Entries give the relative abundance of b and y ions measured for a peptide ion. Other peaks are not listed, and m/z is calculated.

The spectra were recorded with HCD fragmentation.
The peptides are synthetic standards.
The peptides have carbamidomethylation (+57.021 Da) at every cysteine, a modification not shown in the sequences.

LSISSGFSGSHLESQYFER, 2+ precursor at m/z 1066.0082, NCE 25
175.1190 51 y1
201.1234 34 b2
822.3761 53 y14²⁺
829.3839 100 y6
865.8921 66 y15²⁺
909.4081 68 y16²⁺
958.4265 65 y7
965.9501 44 y17²⁺
1009.4661 36 y18²⁺
1060.5059 63 b11
1071.5105 52 y8
1173.5898 42 b12
1208.5695 39 y9
1295.6014 41 y10
1302.6324 41 b13
1352.6229 58 y11
1439.6550 73 y12

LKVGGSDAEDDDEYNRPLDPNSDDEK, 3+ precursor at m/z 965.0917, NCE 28
147.1128 8 y1
242.1863 45 b2
276.1554 24 y2
341.2547 35 b3
391.1823 9 y3
657.3566 7 b7
804.3370 100 y7
903.8925 8 y15²⁺
1045.4691 42 b19²⁺
1118.9592 13 y19²⁺
1129.5007 11 y10
1176.4728 11 y20²⁺
1248.4995 8 y22²⁺
1277.0103 50 y23²⁺
1326.5444 51 y24²⁺

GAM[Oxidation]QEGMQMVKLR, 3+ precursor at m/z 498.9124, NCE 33
129.0659 36 b2
175.1190 51 y1
208.6526 3 y3²⁺
258.1868 10 y4²⁺
276.1013 49 b3
288.2030 37 y2
323.7071 13 y5²⁺
387.7364 19 y6²⁺
404.1598 4 b4
416.2980 89 y3
453.2566 14 y7²⁺
481.7673 100 y8²⁺
515.3664 80 y4
533.2025 2 b5
546.2886 61 y9²⁺
590.2239 3 b6
610.3179 36 y10²⁺
646.4069 89 y5
683.8356 25 y11²⁺
721.2643 6 b7
774.4655 40 y6
905.5059 7 y7
962.5274 38 y8
1091.5699 15 y9

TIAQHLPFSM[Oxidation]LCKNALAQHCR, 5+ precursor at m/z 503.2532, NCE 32
175.1190 24 y1
215.1390 48 b2
236.6079 17 y3²⁺
276.1505 6 b5²⁺
286.1761 4 b3
332.6925 4 b6²⁺
335.1496 19 y2
336.1557 15 y5²⁺
392.6978 7 y6²⁺
428.2163 7 y7²⁺
472.2085 58 y3
485.2378 22 y8²⁺
498.2691 14 b9²⁺
535.5867 8 y13³⁺
549.2853 18 y9²⁺
551.2936 28 b5
553.2778 14 b14³⁺
571.7868 5 b10²⁺
584.6094 10 y14³⁺
600.2671 42 y4
616.9604 100 y15³⁺
629.3006 27 y10²⁺
654.6551 19 y16³⁺
664.3777 6 b6
671.3042 66 y5
685.8427 15 y11²⁺
700.3414 11 y17³⁺
759.3604 5 y12²⁺
784.3882 18 y6
802.8763 20 y13²⁺
855.4254 13 y7
876.4105 11 y14²⁺
924.9370 19 y15²⁺
969.4683 8 y8

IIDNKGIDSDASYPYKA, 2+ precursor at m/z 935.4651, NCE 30
218.1499 41 y2
227.1754 14 b2
342.2024 10 b3
381.2133 7 y3
456.2453 7 b4
478.2660 100 y4
584.3402 7 b5
615.3041 2 b12²⁺
641.3293 21 y5
707.8461 7 y13²⁺
728.3614 8 y6
754.4457 10 b7
764.8676 21 y14²⁺
799.3985 18 y7
822.3810 21 y15²⁺
869.4727 10 b8
878.9230 13 y16²⁺
914.4254 4 y8
1001.4575 19 y9
1071.5317 7 b10
1116.4844 24 y10
1142.5688 4 b11
1229.5685 15 y11
1229.6008 15 b12
1286.5900 54 y12
1392.6642 17 b13
1414.6849 7 y13
1528.7278 2 y14
1643.7548 6 y15
1652.7803 2 b15

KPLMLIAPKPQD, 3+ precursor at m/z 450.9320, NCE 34
134.0448 8 y1
226.1550 20 b2
244.1292 1 y4²⁺
262.1034 6 y2
292.6556 20 y5²⁺
328.1741 2 y6²⁺
339.2391 13 b3
359.1561 100 y3
470.2795 26 b4
487.2511 13 y4
583.3636 84 b5
609.3755 1 b11²⁺
655.3409 16 y6
696.4477 32 b6
767.4848 3 b7
768.4250 2 y7

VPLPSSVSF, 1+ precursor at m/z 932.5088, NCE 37
166.0863 7 y1
197.1284 100 b2
253.1183 49 y2
310.2125 26 b3
352.1867 2 y3
407.2653 11 b4
494.2973 5 b5
581.3293 7 b6
623.3035 43 y6
736.3876 3 y7
833.4404 3 y8

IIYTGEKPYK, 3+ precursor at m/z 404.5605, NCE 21
147.1128 2 y1
204.1181 1 y3²⁺
227.1754 10 b2
268.1656 1 y4²⁺
310.1761 1 y2
332.6869 1 y5²⁺
361.1976 2 y6²⁺
390.2387 1 b3
407.2289 3 y3
411.7214 8 y7²⁺
491.2864 1 b4
493.2531 100 y8²⁺
533.2844 1 b9²⁺
535.3239 2 y4
549.7951 44 y9²⁺
664.3665 1 y5
677.3505 1 b6
721.3879 10 y6
805.4454 1 b7
822.4356 10 y7
985.4989 1 y8